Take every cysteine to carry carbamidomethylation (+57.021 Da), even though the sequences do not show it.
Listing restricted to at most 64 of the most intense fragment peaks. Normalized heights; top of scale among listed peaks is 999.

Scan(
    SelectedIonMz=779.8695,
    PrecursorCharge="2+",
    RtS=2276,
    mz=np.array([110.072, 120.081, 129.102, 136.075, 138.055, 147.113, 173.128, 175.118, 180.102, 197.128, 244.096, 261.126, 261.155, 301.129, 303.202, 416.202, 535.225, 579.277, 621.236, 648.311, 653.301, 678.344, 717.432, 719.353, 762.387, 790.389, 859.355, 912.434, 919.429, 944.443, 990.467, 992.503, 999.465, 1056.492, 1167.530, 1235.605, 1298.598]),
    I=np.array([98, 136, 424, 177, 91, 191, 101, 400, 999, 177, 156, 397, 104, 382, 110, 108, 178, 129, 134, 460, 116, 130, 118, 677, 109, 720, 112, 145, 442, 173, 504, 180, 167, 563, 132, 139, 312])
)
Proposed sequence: LM(ox)NQGSSFVM(ox)EGVK
P(correct): 99%
Modifications: oxidation on M2 and oxidation on M10
Molecular formula: C65H107N17O23S2
Monoisotopic mass: 1557.7167 Da
Intensity explained: 33%
Bonds covered: 8 of 13
Species: Nasonia vitripennis
Stretches of unproven order: L1-M2, N3-Q4, S7-F8, M10-E11, G12-V13
Interpreted peaks:
immonium F 120.081
y(1)-18 129.102
y(1) 147.113
b(2)-64 197.128
b(2) 261.126
y(3) 303.202
y(5) 579.277
y(6) 678.344
y(8) 912.434
y(10)-64 992.503
y(9) 999.465
y(10) 1056.492
y(11)-17 1167.530
y(12) 1298.598
Probably mixed in: VCRPACDEDSCAEAAICEAR (3+, m/z 780.65): y(1) 175.118, b(3) 416.202, y(4) 535.225, y(5) 648.311, b(7) 859.355, y(8) 919.429, y(9) 990.467

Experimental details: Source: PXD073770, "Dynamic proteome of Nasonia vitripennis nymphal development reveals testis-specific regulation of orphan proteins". Organism(s): Nasonia vitripennis. Digestion: trypsin. Spectrometer: Q Exactive HF.